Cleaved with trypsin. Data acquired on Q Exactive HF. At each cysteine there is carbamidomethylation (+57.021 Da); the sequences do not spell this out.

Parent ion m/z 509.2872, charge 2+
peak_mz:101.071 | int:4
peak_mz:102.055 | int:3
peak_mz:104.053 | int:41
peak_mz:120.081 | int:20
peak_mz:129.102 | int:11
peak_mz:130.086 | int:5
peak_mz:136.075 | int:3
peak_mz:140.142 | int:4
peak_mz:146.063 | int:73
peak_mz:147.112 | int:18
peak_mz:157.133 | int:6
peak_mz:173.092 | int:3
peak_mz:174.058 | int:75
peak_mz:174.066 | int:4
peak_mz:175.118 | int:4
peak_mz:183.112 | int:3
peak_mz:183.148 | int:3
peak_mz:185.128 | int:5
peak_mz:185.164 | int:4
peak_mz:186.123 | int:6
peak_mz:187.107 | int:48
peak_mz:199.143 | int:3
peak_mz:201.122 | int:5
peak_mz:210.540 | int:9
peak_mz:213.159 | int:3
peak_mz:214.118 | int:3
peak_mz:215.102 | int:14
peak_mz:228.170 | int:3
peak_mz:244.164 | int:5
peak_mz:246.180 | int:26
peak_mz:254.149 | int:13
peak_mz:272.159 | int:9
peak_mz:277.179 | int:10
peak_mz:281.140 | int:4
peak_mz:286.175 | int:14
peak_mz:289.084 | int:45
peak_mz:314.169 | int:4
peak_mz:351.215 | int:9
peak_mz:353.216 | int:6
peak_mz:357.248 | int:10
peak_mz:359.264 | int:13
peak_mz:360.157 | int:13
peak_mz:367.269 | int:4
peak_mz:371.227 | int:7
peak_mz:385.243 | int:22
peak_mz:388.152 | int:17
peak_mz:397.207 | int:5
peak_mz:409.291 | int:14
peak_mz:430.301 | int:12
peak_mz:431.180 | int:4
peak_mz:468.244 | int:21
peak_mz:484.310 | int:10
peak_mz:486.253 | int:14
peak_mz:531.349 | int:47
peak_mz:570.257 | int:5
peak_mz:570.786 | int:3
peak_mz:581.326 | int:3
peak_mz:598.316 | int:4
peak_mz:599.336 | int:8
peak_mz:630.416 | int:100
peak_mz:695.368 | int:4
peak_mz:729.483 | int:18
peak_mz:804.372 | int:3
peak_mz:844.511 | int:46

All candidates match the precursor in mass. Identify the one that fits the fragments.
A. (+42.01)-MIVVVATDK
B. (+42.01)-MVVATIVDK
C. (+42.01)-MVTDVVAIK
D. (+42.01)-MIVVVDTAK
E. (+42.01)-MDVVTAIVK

E, sequence (+42.01)-MDVVTAIVK.

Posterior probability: 0.99
Peaks accounted for: [(104.053, "imm. M"), (129.102, "y1-H2O"), (130.086, "y1-NH3"), (146.063, "a1"), (147.112, "y1"), (157.133, "int. AI-CO"), (173.092, "int. TA"), (174.058, "b1"), (183.112, "int. VT-H2O"), (185.128, "int. AI"), (185.164, "int. IV-CO"), (187.107, "int. DV-CO"), (199.143, "int. VV"), (201.122, "int. VT"), (213.159, "int. IV"), (215.102, "int. DV"), (228.170, "y2-H2O"), (246.180, "y2"), (254.149, "int. VTA-H2O"), (272.159, "int. VTA"), (286.175, "int. TAI"), (289.084, "b2"), (314.169, "int. DVV"), (359.264, "y3"), (360.157, "a3"), (371.227, "int. VVTA"), (385.243, "int. VTAI"), (388.152, "b3"), (430.301, "y4"), (531.349, "y5"), (570.257, "b5-H2O"), (630.416, "y6"), (729.483, "y7"), (844.511, "y8")]